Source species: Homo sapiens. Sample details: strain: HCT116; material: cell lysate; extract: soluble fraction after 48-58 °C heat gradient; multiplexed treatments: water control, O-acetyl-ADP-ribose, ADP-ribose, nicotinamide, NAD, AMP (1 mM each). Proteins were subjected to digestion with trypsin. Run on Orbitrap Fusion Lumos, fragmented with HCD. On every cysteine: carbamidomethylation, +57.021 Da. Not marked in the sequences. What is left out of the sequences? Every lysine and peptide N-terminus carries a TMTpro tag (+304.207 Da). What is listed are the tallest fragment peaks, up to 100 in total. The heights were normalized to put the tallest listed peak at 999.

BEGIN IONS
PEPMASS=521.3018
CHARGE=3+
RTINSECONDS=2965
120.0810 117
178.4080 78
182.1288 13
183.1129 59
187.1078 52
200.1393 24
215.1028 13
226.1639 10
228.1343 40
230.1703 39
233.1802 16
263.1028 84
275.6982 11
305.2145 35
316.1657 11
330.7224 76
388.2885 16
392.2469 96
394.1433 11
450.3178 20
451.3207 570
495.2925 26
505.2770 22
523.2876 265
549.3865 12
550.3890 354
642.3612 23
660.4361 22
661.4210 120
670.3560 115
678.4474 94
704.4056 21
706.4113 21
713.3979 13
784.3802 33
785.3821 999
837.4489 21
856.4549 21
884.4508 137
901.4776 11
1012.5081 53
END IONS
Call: SMFDVQVK
ID confidence: confident, 99%
Molecular formula: C58[13C]14H118N12[15N]4O19S
Error: +0.3 ppm
Share of listed intensity explained: 88%
Backbone bonds with an ion: 7 of 7
Source protein: Glycogen phosphorylase, liver form (PYGL, P06737)
Precursor neutral mass: 1560.884 Da
Specificity: one end was not made by the enzyme
Ions assigned:
451.3207 y1
226.1639 y1^2+
550.3890 y2
275.6982 y2^2+
678.4474 y3
392.2469 b1
523.2876 b2
670.3560 b3
785.3821 b4
884.4508 b5
1012.5081 b6
660.4361 y3-18
661.4210 y3-17
505.2770 b2-18
495.2925 a2
642.3612 a3
856.4549 a5
187.1078 int(DV-28)
200.1393 int(VQ-28)
215.1028 int(DV)
228.1343 int(VQ)
263.1028 int(FD)
394.1433 int(MFD)
120.0810 F immonium
305.2145 intact tag